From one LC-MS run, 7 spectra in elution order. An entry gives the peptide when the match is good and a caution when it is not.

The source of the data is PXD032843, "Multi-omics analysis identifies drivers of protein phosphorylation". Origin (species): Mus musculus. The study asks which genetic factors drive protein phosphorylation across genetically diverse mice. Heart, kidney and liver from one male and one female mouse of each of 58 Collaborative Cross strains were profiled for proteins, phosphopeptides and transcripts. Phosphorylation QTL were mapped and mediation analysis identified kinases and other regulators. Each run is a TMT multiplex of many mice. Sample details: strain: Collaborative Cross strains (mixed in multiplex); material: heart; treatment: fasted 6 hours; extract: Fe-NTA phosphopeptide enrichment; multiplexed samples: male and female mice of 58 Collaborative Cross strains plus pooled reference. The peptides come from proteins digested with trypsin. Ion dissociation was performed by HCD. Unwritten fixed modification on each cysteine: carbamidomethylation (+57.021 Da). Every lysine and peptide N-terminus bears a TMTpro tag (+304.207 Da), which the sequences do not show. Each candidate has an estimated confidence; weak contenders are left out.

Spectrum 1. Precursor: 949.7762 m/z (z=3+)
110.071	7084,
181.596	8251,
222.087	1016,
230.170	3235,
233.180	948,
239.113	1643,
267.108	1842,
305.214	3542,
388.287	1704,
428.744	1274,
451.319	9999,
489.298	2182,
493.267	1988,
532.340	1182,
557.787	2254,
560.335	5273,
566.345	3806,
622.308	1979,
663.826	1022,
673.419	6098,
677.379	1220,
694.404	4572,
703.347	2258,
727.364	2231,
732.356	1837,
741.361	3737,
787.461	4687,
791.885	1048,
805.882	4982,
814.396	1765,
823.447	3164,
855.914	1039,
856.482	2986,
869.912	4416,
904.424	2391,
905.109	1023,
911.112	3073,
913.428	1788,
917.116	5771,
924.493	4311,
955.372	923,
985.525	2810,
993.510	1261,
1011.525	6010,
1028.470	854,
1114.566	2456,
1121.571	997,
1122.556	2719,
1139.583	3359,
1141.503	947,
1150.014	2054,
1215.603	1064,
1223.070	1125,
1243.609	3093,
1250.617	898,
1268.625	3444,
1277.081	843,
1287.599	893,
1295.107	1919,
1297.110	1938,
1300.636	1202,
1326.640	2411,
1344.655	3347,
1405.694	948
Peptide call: PSALNS(ph)EEETHEQSTEQDK (prob. 0.99)
Peak identities: 110.071 imm(H) | 239.113 int. TH | 267.108 int. HE | 305.214 intact tag | 451.319 y1 | 489.298 b2 | 532.340 a3 | 560.335 b3 | 566.345 y2 | 673.419 b4 | 677.379 y3-NH3 | 694.404 y3 | 703.347 y9^2 | 741.361 b11-H3PO4^2 | 787.461 b5 | 805.882 b12-H3PO4^2 | 823.447 y4 | 856.482 b6-H3PO4 | 869.912 b13-H3PO4^2 | 913.428 b14-H3PO4^2 | 917.116 prec-H3PO4^3 | 924.493 y5 | 985.525 b7-H3PO4 | 993.510 y6-H2O | 1011.525 y6 | 1028.470 b16-H3PO4^2 | 1114.566 b8-H3PO4 | 1121.571 y7-H2O | 1122.556 y7-NH3 | 1139.583 y7 | 1150.014 b18-H3PO4^2 | 1243.609 b9-H3PO4 | 1250.617 y8-H2O | 1268.625 y8 | 1344.655 b10-H3PO4 | 1405.694 y9

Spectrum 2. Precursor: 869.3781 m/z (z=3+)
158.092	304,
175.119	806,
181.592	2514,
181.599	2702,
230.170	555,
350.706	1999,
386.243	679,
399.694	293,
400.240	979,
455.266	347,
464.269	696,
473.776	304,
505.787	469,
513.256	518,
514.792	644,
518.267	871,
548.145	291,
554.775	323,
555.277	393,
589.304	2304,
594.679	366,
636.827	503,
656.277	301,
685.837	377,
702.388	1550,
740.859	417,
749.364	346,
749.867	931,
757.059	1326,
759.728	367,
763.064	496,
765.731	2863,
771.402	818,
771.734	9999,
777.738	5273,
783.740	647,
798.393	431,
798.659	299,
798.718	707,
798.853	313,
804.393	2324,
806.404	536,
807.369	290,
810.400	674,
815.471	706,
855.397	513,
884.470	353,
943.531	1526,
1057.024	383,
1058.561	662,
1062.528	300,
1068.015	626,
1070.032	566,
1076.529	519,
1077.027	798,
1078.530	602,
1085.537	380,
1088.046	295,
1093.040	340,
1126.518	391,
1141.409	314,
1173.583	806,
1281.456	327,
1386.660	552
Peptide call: S(ph)RTS(ph)VQT(ph)EDDQLIAGQSAR (prob. 0.55); alternatively SRT(ph)S(ph)VQT(ph)EDDQLIAGQSAR (prob. 0.25); alternatively S(ph)RT(ph)SVQT(ph)EDDQLIAGQSAR (prob. 0.15)
Peak identities (first sequence): 158.092 y1-NH3 | 175.119 y1 | 399.694 b4-H3PO4^2 | 513.256 b6-H3PO4^2 | 518.267 y5 | 589.304 y6 | 702.388 y7 | 815.471 y8 | 943.531 y9 | 1058.561 y10 | 1173.583 y11

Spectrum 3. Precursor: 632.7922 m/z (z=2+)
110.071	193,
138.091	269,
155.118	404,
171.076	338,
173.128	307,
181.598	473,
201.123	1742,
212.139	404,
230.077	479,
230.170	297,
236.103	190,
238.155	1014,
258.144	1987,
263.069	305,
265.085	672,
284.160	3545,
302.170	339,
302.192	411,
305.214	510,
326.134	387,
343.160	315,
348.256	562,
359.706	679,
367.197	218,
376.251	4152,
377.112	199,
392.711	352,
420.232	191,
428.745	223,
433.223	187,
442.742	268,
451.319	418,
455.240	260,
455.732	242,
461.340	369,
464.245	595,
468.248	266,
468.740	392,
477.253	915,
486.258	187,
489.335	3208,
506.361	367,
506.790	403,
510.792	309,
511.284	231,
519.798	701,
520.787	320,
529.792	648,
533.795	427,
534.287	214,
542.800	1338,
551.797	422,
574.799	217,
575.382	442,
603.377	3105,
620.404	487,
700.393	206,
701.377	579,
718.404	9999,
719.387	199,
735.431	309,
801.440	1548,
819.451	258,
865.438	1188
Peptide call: ALNDM(ox)TS(ph)I (prob. 0.85); alternatively ALNDM(ox)T(ph)SI (prob. 0.15)
Peak identities (first sequence): 201.123 y2-H3PO4 | 230.077 int. ND | 263.069 int. DM(ox) | 302.170 y3-H3PO4 | 305.214 intact tag | 343.160 int. LND | 348.256 a1 | 376.251 b1 | 377.112 int. NDM(ox) | 461.340 a2 | 489.335 b2 | 575.382 a3 | 603.377 b3 | 700.393 b4-H2O | 701.377 b4-NH3 | 718.404 b4 | 801.440 b5-CH4SO | 865.438 b5

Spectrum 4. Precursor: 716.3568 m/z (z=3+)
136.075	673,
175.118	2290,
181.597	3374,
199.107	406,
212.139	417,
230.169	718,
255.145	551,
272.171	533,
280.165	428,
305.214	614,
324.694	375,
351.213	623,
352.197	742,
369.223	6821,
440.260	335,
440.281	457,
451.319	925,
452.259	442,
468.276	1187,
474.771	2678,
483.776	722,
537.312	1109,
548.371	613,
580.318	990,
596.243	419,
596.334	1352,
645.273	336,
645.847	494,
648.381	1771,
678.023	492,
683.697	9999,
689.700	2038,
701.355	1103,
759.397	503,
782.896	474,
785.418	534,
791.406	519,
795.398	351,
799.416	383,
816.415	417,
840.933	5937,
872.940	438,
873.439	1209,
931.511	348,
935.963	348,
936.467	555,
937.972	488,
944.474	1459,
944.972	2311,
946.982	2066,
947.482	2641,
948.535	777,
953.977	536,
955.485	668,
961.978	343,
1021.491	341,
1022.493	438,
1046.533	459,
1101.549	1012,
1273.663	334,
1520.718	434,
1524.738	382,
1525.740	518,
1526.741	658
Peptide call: YQYGGLN(deam)S(ph)GRPVTPPR (prob. 0.90)
Peak identities: 136.075 imm(Y) | 175.118 y1 | 199.107 int. TP | 255.145 y2-NH3 | 272.171 y2 | 305.214 intact tag | 324.694 y6-H2O^2 | 351.213 y3-H2O | 352.197 y3-NH3 | 369.223 y3 | 440.260 y8^2 | 440.281 a1 | 452.259 y4-H2O | 468.276 b1 | 474.771 y9-H3PO4^2 | 596.334 b2 | 645.847 y13-H3PO4^2 | 648.381 y6-H2O | 683.697 prec-H3PO4^3 | 759.397 b3 | 791.406 y15-H3PO4^2 | 816.415 b4 | 840.933 b13-H3PO4^2 | 873.439 b5 | 948.535 y9-H3PO4 | 1101.549 b7

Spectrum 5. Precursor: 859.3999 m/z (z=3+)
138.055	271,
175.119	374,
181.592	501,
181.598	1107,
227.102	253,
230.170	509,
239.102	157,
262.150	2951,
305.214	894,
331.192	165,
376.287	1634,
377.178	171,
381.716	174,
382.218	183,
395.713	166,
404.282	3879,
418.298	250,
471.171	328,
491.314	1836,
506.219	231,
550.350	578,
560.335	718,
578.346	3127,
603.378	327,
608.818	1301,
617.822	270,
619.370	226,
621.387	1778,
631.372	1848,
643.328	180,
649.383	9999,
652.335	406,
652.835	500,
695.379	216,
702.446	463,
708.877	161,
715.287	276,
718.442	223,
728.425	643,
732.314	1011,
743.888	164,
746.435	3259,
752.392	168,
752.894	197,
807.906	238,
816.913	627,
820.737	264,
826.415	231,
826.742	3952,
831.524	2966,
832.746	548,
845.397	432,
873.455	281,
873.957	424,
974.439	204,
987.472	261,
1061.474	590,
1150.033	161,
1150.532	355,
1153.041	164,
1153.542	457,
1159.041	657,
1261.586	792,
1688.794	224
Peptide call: MS(ph)REPTLDSISELPEEDSR as its M+1 isotope (prob. 0.98)
Peak identities: 175.119 y1 | 262.150 y2 | 305.214 intact tag | 331.192 b3-H3PO4^2 | 377.178 y3 | 395.713 b4-H3PO4^2 | 506.219 y4 | 608.818 b8-H3PO4^2 | 652.335 b9-H3PO4^2 | 652.835 b9-H3PO4^2+i | 708.877 b10-H3PO4^2 | 715.287 y6-NH3 | 732.314 y6 | 752.392 b11-H3PO4^2 | 752.894 b11-H3PO4^2+i | 816.913 b12-H3PO4^2 | 826.415 prec-H3PO4^3 | 845.397 y7 | 873.455 b13-H3PO4^2 | 873.957 b13-H3PO4^2+i | 974.439 y8 | 1061.474 y9 | 1261.586 y11

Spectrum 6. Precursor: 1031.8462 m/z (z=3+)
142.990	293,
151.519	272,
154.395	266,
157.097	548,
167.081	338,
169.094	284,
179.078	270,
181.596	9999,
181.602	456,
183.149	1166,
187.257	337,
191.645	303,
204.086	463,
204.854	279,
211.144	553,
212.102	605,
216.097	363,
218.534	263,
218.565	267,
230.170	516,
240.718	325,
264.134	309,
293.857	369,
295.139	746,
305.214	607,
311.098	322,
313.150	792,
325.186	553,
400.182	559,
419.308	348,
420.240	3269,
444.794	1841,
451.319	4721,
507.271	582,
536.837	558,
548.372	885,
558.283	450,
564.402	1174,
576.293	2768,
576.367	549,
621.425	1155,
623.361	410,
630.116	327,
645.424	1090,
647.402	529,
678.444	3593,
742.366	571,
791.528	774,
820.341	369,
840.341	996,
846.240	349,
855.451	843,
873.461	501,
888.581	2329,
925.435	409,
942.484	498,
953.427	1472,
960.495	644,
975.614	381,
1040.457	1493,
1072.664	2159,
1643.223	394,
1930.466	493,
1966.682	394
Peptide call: N(deam)S(ph)SPSISPNTSFASDGSPSPLGGIK (prob. 0.90)
Peak identities: 183.149 int. PL-CO | 211.144 int. PL | 212.102 int. PN | 216.097 int. NT | 295.139 int. PNT-H2O | 305.214 intact tag | 313.150 int. PNT | 325.186 int. PLGG | 400.182 int. SPNT | 420.240 b1 | 444.794 y6^2 | 451.319 y1 | 536.837 y8^2 | 564.402 y2 | 576.293 b3-H3PO4 | 621.425 y3 | 678.444 y4 | 791.528 y5 | 840.341 b5-H2O | 873.461 b6-H3PO4 | 888.581 y6 | 953.427 b6-H2O | 960.495 b7-H3PO4 | 975.614 y7 | 1040.457 b7-H2O | 1072.664 y8

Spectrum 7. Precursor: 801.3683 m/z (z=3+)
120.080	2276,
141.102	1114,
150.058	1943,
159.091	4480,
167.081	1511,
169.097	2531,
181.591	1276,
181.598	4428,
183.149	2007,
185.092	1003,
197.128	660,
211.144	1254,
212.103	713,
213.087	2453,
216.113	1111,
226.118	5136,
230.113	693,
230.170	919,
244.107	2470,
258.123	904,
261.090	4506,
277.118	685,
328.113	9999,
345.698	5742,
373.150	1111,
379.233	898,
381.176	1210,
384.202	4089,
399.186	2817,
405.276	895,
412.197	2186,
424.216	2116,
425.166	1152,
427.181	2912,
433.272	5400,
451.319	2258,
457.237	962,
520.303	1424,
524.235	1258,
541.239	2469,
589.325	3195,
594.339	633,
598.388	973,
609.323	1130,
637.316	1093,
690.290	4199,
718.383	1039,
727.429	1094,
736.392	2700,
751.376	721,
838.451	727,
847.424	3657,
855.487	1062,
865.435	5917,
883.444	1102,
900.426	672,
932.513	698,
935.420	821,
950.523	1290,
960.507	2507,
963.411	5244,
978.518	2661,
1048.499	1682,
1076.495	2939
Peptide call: QSS(ph)FEIPDDVPLPAGWEM (prob. 0.98)
Peak identities: 120.080 imm(F) | 150.058 y1 | 159.091 imm(W) | 226.118 int. PAG | 261.090 y2-H2O | 328.113 int. PDD | 373.150 int. GWE | 379.233 int. PLPA | 405.276 a1 | 412.197 int. PAGW | 427.181 int. PDDV | 433.272 b1 | 520.303 b2 | 524.235 int. PDDVP | 541.239 int. PAGWE | 589.325 b3-H3PO4 | 637.316 int. PDDVPL | 690.290 y6 | 736.392 b4-H3PO4 | 865.435 b5-H3PO4 | 900.426 y8 | 935.420 a5 | 963.411 b5 | 978.518 b6-H3PO4 | 1048.499 a6 | 1076.495 b6